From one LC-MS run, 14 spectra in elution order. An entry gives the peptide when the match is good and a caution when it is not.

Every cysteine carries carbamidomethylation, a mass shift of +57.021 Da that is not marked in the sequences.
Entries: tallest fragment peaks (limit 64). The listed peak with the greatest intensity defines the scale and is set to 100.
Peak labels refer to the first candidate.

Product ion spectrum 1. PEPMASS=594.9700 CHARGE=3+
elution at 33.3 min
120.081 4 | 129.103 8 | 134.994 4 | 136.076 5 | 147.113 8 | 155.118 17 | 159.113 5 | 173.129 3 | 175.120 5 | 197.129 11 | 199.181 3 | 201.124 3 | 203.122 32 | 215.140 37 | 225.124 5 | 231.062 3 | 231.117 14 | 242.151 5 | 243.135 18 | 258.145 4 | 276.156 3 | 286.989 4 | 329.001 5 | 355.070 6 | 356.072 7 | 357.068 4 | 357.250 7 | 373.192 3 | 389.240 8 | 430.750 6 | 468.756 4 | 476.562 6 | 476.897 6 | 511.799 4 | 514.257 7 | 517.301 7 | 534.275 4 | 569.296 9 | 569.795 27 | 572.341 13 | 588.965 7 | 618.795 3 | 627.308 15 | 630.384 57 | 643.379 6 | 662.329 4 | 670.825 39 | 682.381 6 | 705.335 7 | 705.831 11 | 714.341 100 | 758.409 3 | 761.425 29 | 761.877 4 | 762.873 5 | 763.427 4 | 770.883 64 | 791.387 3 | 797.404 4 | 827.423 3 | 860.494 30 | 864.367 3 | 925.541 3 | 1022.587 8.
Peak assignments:
y1 175.120
y7++ 468.756
y8++ 534.275
y9++ 569.795
y10++ 627.308
y11++ 670.825
y12++ 714.341
y12+++ 476.562
y13++ 770.883
y13+++ 514.257
y14++ 827.423
b2 243.135
y6-NH3 791.387
y10-NH3++ 618.795
y12-H2O++ 705.335
y12-NH3++ 705.831
y13-H2O++ 761.877
b2-H2O 225.124
a2 215.140
prec-H2O+++ 588.965
LS-CO internal 173.129
LS internal 201.124
KE internal 258.145
immonium Y 136.076
y12+++ isotope 476.897
Interpretation: ELLSSDAMKEYNRAR (90%)
Molecular formula: C74H123N23O26S | Protein's organism: Homo sapiens

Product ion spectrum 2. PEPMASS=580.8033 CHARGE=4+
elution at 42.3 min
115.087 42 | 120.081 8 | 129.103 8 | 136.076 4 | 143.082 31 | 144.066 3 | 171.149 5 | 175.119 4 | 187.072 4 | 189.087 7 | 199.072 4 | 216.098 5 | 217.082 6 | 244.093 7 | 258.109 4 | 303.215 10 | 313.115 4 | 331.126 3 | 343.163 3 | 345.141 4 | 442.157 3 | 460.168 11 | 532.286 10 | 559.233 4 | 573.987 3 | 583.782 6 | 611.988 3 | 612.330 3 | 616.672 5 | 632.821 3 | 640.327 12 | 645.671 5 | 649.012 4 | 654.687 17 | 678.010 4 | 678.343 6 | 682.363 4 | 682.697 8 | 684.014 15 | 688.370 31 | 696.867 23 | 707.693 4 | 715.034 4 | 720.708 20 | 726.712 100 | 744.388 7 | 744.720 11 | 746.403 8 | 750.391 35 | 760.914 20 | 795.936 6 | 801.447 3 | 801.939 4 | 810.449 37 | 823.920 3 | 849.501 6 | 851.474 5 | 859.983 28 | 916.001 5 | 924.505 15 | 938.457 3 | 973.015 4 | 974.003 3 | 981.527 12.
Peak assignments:
y2 303.215
y4 532.286
y9++ 583.782
y10++ 640.327
y11++ 696.867
y12++ 760.914
y13++ 810.449
y14++ 859.983
y15++ 924.505
y15+++ 616.672
y16++ 981.527
y16+++ 654.687
y17+++ 688.370
y18+++ 726.712
y19+++ 750.391
b2 143.082
b3 258.109
y1-H2O 129.103
y13-H2O++ 801.447
y13-NH3++ 801.939
y14-NH3++ 851.474
y16-NH3++ 973.015
a2 115.087
AD internal 187.072
DT-CO internal 189.087
DT-H2O internal 199.072
TN internal 216.098
DT internal 217.082
NE internal 244.093
DTN-H2O internal 313.115
DTN internal 331.126
NEV internal 343.163
TNE internal 345.141
DTNE internal 460.168
immonium F 120.081
Interpretation: AADTNEVVKLIFRESDNDRK (99%)
Molecular formula: C98H162N30O35 | Protein's organism: Homo sapiens

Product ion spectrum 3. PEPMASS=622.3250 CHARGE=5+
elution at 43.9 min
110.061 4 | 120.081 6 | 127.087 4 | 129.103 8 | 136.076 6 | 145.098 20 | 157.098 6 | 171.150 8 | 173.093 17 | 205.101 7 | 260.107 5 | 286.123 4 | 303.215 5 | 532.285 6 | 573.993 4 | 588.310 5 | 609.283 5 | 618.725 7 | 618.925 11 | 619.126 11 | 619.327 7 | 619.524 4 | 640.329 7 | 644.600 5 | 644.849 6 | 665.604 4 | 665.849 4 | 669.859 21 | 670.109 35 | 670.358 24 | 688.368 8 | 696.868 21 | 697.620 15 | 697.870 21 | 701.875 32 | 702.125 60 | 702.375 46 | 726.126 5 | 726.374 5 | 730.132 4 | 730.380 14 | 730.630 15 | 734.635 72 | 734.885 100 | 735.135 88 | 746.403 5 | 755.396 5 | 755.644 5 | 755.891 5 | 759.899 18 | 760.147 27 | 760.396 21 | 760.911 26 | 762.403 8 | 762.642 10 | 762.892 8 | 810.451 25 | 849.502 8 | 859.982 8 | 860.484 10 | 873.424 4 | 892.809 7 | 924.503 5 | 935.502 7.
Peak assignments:
y2 303.215
y4 532.285
y10++ 640.329
y11++ 696.868
y12++ 760.911
y13++ 810.451
y14++ 859.982
y15++ 924.503
y17+++ 688.368
y23+++ 892.809
y24+++ 935.502
b2 173.093
y1-H2O 129.103
b3-H2O 286.123
a2 145.098
prec-H2O^5 618.725
prec-NH3^5 618.925
immonium F 120.081
prec-NH3^5 isotope 619.126
prec-NH3^5 2nd isotope 619.327
prec-NH3^5 3rd isotope 619.524
y14++ isotope 860.484
Interpretation: ATMQTVRAADTNEVVKLIFRESDNDRK (90%)
Molecular formula: C130H219N41O45S | Protein's organism: Homo sapiens

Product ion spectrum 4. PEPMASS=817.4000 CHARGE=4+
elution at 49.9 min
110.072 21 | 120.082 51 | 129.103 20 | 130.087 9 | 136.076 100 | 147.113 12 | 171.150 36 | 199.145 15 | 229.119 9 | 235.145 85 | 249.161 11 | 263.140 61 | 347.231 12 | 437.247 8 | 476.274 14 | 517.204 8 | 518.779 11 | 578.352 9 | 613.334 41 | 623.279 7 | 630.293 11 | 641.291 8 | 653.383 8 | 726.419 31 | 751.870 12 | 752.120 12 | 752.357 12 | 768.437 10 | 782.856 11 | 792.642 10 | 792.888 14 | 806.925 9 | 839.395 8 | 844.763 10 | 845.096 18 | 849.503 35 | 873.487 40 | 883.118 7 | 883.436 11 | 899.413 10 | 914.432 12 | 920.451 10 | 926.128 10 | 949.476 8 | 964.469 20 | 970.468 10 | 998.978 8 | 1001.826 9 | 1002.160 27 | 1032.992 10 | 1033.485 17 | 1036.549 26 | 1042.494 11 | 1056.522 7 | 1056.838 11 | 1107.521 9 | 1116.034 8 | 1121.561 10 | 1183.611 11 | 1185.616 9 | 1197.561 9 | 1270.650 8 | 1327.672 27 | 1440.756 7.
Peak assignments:
y1 147.113
y3 347.231
y4 476.274
y5 613.334
y6 726.419
y7 873.487
y7++ 437.247
y8 1036.549
y8++ 518.779
y9 1183.611
y10 1270.650
y11 1327.672
y12 1440.756
y14++ 806.925
y19++ 1121.561
y20++ 1185.616
y21+++ 845.096
y22+++ 883.118
y23+++ 926.128
y24+++ 964.469
y25+++ 1002.160
y25++++ 751.870
y26+++ 1056.522
b2 263.140
b16++ 970.468
b17++ 998.978
b18++ 1042.494
b19++ 1116.034
b20++ 1197.561
y1-H2O 129.103
y1-NH3 130.087
b18-H2O++ 1033.485
b19-NH3++ 1107.521
a2 235.145
LD internal 229.119
immonium H 110.072
immonium F 120.082
immonium Y 136.076
y25++++ isotope 752.120
Interpretation: VYLDENYKSQ[Deamidated]EHFTALGSFYFLHESLK (70%); or VYLDEN[Deamidated]YKSQEHFTALGSFYFLHESLK (25%)
Too few site-determining ions to place the modification firmly.
Protein's organism: Homo sapiens

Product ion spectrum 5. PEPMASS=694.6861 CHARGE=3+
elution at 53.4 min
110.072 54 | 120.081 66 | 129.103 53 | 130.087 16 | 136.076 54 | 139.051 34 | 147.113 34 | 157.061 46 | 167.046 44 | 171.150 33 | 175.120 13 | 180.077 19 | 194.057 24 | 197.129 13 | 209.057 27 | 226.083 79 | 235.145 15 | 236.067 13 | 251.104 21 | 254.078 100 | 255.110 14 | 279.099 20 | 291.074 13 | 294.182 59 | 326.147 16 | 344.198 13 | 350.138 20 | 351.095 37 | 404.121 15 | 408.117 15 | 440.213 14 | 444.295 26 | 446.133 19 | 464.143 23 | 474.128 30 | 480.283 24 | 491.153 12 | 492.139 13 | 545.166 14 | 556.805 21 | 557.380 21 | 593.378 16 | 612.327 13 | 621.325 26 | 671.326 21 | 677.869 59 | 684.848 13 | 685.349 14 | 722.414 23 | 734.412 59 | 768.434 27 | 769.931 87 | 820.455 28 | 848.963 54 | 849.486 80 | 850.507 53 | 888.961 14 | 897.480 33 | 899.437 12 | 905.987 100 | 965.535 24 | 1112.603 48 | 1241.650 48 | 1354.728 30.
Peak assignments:
y1 147.113
y2 294.182
y3++ 197.129
y4 480.283
y6 722.414
y7 850.507
y8 965.535
y9 1112.603
y9++ 556.805
y10 1241.650
y10++ 621.325
y11 1354.728
y11++ 677.869
y12++ 734.412
y13++ 769.931
y14++ 820.455
y15++ 848.963
y16++ 905.987
y1-H2O 129.103
y1-NH3 130.087
y10-H2O++ 612.327
y16-NH3++ 897.480
b2-H2O 254.078
immonium F 120.081
Interpretation: [Acetyl]-DNNGTALLEFDKELSVFK (99%)
Molecular formula: C93H144N22O32 | Protein's organism: Homo sapiens

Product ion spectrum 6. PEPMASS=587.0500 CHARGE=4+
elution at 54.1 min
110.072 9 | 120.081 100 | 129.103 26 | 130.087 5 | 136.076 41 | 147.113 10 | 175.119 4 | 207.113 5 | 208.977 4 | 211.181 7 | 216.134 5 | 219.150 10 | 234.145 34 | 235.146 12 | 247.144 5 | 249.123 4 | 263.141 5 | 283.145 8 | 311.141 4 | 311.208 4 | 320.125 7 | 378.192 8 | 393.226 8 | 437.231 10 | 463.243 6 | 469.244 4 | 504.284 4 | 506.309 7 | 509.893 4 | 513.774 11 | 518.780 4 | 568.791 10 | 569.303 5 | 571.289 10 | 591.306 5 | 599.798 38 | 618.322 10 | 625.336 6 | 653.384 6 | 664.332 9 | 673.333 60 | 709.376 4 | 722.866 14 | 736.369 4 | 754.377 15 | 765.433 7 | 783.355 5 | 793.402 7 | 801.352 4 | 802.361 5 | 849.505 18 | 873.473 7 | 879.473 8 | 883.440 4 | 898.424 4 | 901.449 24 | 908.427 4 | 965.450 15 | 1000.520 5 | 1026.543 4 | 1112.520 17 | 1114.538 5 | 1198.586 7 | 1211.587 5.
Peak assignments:
y1 147.113
y2 234.145
y6 765.433
y7 879.473
y8 1026.543
y8++ 513.774
y9++ 571.289
y10 1198.586
y10++ 599.798
y11++ 673.333
y12++ 722.866
b4 504.284
b6 754.377
b7 901.449
b8 1000.520
y1-H2O 129.103
y1-NH3 130.087
y2-H2O 216.134
y11-H2O++ 664.332
b6-H2O 736.369
b7-H2O 883.440
a2 249.123
FV-CO internal 219.150
FV internal 247.144
YF-CO internal 283.145
YF internal 311.141
FGD internal 320.125
immonium F 120.081
immonium Y 136.076
Interpretation: FEKVSYFVFGDFNFRLDSK (90%)
Molecular formula: C113H157N25O30 | Protein's organism: Homo sapiens

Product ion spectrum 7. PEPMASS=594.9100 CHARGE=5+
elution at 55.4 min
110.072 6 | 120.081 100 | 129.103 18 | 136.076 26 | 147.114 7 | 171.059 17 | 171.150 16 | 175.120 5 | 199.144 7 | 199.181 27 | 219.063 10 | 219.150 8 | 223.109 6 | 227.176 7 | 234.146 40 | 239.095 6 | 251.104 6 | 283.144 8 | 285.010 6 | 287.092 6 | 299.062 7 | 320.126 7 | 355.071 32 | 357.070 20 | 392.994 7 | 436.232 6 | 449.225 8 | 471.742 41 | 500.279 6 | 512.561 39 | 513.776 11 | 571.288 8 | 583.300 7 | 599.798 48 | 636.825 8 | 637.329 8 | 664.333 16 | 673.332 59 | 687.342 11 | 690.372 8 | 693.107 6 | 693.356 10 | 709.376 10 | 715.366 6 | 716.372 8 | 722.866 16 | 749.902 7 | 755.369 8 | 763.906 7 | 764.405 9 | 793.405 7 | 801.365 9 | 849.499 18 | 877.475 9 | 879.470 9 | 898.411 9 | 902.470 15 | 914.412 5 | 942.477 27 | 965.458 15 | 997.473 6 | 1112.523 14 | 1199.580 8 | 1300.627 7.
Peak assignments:
y1 147.114
y2 234.146
y7 879.470
y8++ 513.776
y9++ 571.288
y10++ 599.798
y11++ 673.332
y11+++ 449.225
y12++ 722.866
b2 227.176
b7 902.470
b11++ 690.372
b12++ 763.906
y1-H2O 129.103
y11-H2O++ 664.333
a2 199.181
SY-CO internal 223.109
SY internal 251.104
FGD internal 320.126
immonium F 120.081
immonium Y 136.076
b12++ isotope 764.405
Interpretation: IIDQRFEKVSYFVFGDFNFRLDSK (90%)
Molecular formula: C140H204N34O38 | Protein's organism: Homo sapiens

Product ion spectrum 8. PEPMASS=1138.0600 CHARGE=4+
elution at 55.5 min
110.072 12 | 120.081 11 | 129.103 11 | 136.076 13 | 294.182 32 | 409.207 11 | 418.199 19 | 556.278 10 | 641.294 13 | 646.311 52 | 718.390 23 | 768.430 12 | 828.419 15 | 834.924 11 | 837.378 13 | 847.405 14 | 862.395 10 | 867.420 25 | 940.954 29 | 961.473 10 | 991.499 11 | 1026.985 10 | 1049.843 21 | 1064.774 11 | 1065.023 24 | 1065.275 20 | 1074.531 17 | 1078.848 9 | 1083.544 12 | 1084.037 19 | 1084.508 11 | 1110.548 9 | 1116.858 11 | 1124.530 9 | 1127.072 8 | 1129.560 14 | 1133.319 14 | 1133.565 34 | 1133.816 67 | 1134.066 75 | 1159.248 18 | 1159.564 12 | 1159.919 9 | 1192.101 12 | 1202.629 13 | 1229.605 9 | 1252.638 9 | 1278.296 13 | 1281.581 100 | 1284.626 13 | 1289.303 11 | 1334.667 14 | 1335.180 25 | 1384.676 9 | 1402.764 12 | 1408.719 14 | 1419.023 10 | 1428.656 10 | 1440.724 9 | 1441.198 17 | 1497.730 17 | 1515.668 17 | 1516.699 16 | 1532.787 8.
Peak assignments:
y2 294.182
y3 409.207
y4 556.278
y6 847.405
y8 1074.531
y9 1202.629
y11 1402.764
y13++ 834.924
y19++ 1192.101
y22++ 1334.667
b6 718.390
b8 961.473
b9 1124.530
b10 1252.638
b14++ 867.420
b15++ 940.954
b17++ 1026.985
b18++ 1083.544
b24++ 1440.724
b35+++ 1419.023
y1-H2O 129.103
prec-H2O++++ 1133.319
prec-NH3++++ 1133.565
immonium H 110.072
immonium F 120.081
immonium Y 136.076
b18++ isotope 1084.037
prec-NH3++++ isotope 1133.816
prec-NH3++++ 2nd isotope 1134.066
y22++ isotope 1335.180
Interpretation: ARVYLDENYKSQEHFTALGSFYFLHESLKNIYQFDFK picked at isotope +1 (90%)
Molecular formula: C214H303N51O60 | Protein's organism: Homo sapiens

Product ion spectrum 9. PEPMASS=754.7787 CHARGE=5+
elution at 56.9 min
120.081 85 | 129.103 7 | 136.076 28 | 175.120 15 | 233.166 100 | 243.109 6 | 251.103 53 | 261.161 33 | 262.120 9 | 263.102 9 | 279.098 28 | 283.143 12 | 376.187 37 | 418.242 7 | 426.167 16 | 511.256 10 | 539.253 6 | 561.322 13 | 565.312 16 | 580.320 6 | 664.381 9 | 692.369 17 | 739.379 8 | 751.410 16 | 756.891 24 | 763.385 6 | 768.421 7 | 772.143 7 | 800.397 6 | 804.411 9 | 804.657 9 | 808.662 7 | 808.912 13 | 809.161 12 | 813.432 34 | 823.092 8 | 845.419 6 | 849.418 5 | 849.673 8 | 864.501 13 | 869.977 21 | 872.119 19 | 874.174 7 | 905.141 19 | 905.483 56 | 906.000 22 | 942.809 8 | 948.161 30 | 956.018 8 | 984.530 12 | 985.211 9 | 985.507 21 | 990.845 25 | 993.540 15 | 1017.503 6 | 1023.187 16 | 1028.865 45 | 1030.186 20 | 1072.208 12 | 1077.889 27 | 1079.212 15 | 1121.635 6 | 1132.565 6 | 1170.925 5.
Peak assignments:
y1 175.120
y3 418.242
y4 565.312
y5 664.381
y6 751.410
y7 864.501
y8 993.540
y9 1121.635
y9++ 561.322
y11++ 692.369
y12++ 756.891
y13++ 813.432
y14++ 869.977
y14+++ 580.320
y16++ 956.018
y17++ 984.530
y21+++ 823.092
y22+++ 872.119
y23+++ 905.141
y24+++ 948.161
y25+++ 990.845
b2 261.161
b3 376.187
b4 539.253
a2 233.166
a4 511.256
NQ internal 243.109
DY-CO internal 251.103
FN internal 262.120
FD internal 263.102
DY internal 279.098
FDY internal 426.167
immonium F 120.081
immonium Y 136.076
y23+++ isotope 905.483
Interpretation: LFDYFNQEVFRDNNGTALLEFDKELSVFKDR (99%)
Molecular formula: C172H253N43O53 | Protein's organism: Homo sapiens

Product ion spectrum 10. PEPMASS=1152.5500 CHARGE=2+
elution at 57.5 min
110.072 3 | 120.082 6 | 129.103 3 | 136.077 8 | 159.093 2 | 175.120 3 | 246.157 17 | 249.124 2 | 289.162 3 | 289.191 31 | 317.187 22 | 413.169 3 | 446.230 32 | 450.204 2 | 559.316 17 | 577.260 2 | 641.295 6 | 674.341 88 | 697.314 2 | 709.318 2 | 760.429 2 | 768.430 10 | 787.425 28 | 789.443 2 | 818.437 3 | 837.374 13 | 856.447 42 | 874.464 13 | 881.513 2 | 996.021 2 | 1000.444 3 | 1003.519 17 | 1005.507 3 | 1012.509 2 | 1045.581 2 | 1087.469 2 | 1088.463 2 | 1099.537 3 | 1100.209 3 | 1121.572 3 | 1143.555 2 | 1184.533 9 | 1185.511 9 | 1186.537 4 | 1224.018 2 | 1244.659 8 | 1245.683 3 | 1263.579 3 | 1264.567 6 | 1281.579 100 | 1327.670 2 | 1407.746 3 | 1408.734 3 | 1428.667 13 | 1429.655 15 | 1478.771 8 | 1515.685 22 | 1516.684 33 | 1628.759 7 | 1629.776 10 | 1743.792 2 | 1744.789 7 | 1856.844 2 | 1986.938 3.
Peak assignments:
y1 175.120
y2 246.157
y5 577.260
y7 837.374
y8 1000.444
y9 1087.469
y10 1184.533
y11 1281.579
y11++ 641.295
y12 1428.667
y13 1515.685
y14 1628.759
y15 1743.792
y16 1856.844
y11-H2O 1263.579
y11-NH3 1264.567
b8-H2O 1005.507
prec-H2O++ 1143.555
immonium F 120.082
immonium Y 136.077
y9 isotope 1088.463
y13 isotope 1516.684
y14 isotope 1629.776
Interpretation: [Acetyl]-LYELDISFPPSYPYSEDAR (90%)
Molecular formula: C107H150N22O35 | Protein's organism: Homo sapiens

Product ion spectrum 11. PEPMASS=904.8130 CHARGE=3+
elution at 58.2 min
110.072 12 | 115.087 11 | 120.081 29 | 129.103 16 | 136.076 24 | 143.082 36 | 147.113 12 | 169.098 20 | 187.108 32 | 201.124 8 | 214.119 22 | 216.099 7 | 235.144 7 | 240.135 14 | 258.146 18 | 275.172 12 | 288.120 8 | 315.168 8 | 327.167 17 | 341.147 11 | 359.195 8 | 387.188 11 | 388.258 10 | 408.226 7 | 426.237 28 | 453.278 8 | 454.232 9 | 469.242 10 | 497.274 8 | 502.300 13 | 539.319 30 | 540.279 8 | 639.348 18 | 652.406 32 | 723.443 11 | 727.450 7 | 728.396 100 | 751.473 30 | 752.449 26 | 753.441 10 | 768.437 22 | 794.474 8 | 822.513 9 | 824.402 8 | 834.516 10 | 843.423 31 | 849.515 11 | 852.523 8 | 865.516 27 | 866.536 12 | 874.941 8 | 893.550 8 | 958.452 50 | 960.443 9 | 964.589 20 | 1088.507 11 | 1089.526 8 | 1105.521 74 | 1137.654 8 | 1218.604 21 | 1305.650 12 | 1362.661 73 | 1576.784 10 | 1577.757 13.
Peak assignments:
y1 147.113
y2 275.172
y3 388.258
y4 502.300
y6 728.396
y7 843.423
y8 958.452
y9 1105.521
y10 1218.604
y12 1362.661
y15++ 824.402
b2 143.082
b3 214.119
b6 469.242
b7 540.279
b8 639.348
b10 865.516
b11 964.589
y1-H2O 129.103
y2-NH3 258.146
a2 115.087
AP internal 169.098
VT internal 201.124
AAP internal 240.135
TAN[Deamidated] internal 288.120
APGT internal 327.167
PEN internal 341.147
VTAN[Deamidated] internal 387.188
PGTAV internal 426.237
PENL internal 454.232
PGTAVL internal 539.319
immonium F 120.081
Interpretation: AAAPGTAVLLVTAN[Deamidated]VGSLFDDPENLQK (50%); or AAAPGTAVLLVTANVGSLFDDPENLQK picked at isotope +1 (45%)
A deamidated peptide is hard to tell from a heavier isotope of the unmodified one.
Protein's organism: Homo sapiens

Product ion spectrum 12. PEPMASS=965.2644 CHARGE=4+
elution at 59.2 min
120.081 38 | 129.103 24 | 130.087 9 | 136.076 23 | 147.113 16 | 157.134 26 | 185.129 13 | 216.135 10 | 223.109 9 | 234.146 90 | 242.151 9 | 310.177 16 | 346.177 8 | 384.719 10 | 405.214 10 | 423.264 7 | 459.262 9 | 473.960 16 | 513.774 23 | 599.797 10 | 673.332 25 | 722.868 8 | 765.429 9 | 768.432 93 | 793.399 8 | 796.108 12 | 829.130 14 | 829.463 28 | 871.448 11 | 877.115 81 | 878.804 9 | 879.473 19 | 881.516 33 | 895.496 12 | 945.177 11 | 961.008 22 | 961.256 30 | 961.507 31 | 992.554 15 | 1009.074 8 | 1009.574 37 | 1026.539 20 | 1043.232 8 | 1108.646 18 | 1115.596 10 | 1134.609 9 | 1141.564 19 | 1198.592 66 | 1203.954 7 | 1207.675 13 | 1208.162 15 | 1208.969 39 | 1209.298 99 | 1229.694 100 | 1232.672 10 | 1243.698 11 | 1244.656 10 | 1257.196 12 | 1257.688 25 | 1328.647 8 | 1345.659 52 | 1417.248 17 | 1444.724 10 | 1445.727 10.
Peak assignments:
y1 147.113
y2 234.146
y6 765.429
y7 879.473
y8 1026.539
y8++ 513.774
y9 1141.564
y10 1198.592
y10++ 599.797
y11 1345.659
y11++ 673.332
y12 1444.724
y12++ 722.868
y21+++ 877.115
b2 185.129
b3 242.151
b4 405.214
b11 1229.694
b15++ 895.496
b17++ 1009.074
b21++ 1257.196
b30+++ 1208.969
y1-H2O 129.103
y1-NH3 130.087
y2-H2O 216.135
a2 157.134
prec-NH3++++ 961.008
immonium F 120.081
immonium Y 136.076
prec-NH3++++ isotope 961.256
prec-NH3++++ 2nd isotope 961.507
b30+++ isotope 1209.298
b21++ isotope 1257.688
y12 isotope 1445.727
Interpretation: ALGYVLDRIIDQRFEKVSYFVFGDFNFRLDSK (90%)
Molecular formula: C181H269N45O49 | Protein's organism: Homo sapiens

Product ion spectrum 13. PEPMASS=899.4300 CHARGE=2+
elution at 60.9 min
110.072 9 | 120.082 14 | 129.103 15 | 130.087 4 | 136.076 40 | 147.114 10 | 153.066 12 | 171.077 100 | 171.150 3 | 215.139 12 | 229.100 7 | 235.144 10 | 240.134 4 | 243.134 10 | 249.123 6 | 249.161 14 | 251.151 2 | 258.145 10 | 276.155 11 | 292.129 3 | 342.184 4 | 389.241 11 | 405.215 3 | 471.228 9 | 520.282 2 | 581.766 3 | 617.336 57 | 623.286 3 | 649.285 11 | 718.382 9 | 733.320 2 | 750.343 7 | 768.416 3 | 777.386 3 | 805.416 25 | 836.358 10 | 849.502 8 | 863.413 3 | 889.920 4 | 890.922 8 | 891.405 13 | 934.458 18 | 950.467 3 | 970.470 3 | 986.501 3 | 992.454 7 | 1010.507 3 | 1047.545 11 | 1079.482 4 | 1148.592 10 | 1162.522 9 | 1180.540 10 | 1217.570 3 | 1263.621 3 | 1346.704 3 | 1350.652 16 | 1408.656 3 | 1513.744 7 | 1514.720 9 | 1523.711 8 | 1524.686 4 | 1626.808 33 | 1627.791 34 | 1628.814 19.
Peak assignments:
y1 147.114
y2 276.155
y3 389.241
y4 520.282
y5 617.336
y6 718.382
y7 805.416
y8 934.458
y9 1047.545
y10 1148.592
y11 1263.621
y12 1350.652
y14 1626.808
y1-H2O 129.103
y1-NH3 130.087
y2-H2O 258.145
prec-NH3++ 890.922
PML internal 342.184
PMLE internal 471.228
immonium Y 136.076
Interpretation: [Acetyl]-EIYSDTLESTPMLEK (99%)
Molecular formula: C78H124N16O30S | Protein's organism: Homo sapiens

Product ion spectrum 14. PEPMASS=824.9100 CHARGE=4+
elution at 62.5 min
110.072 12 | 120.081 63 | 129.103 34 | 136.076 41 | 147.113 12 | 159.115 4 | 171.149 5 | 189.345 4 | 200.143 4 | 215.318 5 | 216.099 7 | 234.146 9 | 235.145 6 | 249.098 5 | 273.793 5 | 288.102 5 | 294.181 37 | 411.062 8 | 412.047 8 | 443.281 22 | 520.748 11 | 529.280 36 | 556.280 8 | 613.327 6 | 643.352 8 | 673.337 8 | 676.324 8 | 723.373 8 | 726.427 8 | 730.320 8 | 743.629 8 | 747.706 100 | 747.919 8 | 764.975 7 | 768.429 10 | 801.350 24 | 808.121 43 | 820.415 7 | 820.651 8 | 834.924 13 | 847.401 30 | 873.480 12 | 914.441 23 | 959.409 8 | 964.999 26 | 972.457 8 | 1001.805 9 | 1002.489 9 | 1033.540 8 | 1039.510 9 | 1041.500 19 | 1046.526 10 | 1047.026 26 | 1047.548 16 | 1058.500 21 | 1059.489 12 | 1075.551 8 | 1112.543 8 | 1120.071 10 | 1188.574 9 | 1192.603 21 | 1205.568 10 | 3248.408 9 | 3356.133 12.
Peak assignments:
y1 147.113
y2 294.181
y4 556.280
y6 847.401
y13++ 834.924
y15++ 964.999
y16++ 1046.526
y17++ 1120.071
b2 216.099
b6 730.320
b7 801.350
b8 914.441
b10 1058.500
b11 1205.568
b25+++ 1001.805
y1-H2O 129.103
b10-H2O++ 520.748
prec-H2O++++ 820.415
prec-NH3++++ 820.651
immonium H 110.072
immonium F 120.081
immonium Y 136.076
Interpretation: SQEHFTALGSFYFLHESLKNIYQFDFK (90%)
Molecular formula: C157H218N36O43 | Protein's organism: Homo sapiens

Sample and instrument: Sample organism: Homo sapiens. The protease used was trypsin. Which fragmentation method? HCD.